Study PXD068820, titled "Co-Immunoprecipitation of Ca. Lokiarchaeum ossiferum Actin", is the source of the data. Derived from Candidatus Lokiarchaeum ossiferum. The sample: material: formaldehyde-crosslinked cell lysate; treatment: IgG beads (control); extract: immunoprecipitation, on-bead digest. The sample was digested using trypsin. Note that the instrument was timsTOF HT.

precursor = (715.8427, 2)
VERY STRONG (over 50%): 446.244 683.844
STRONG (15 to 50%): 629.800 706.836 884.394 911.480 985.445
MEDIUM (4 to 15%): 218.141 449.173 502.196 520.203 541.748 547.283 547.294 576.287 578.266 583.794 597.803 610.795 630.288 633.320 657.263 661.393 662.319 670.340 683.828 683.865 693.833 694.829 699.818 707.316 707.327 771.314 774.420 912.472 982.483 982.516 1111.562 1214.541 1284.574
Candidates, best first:
#1 TAM[Oxidation]EAHNITPMAK 99%
PTMs: oxidation on M3
Calculated monoisotopic mass: 1429.6694 Da
Bond coverage: 10 of 12
Organism: Candidatus Lokiarchaeum
Order taken from the database: T1-A2, M11-A12
Ion assignments: 446.244 (y4), 449.173 (b4), 502.196 (b5-H2O), 520.203 (b5), 541.748 (b10²⁺), 547.283 (y10-H2O²⁺), 547.294 (y5), 597.803 (y11-CH4SO²⁺), 629.800 (y11²⁺), 657.263 (b6), 683.844 (p-CH4SO²⁺), 706.836 (p-H2O²⁺), 707.316 (b7-CH4SO), 707.327 (p-NH3²⁺), 771.314 (b7), 774.420 (y7), 884.394 (b8), 911.480 (y8), 982.516 (y9), 985.445 (b9), 1111.562 (y10), 1284.574 (b12)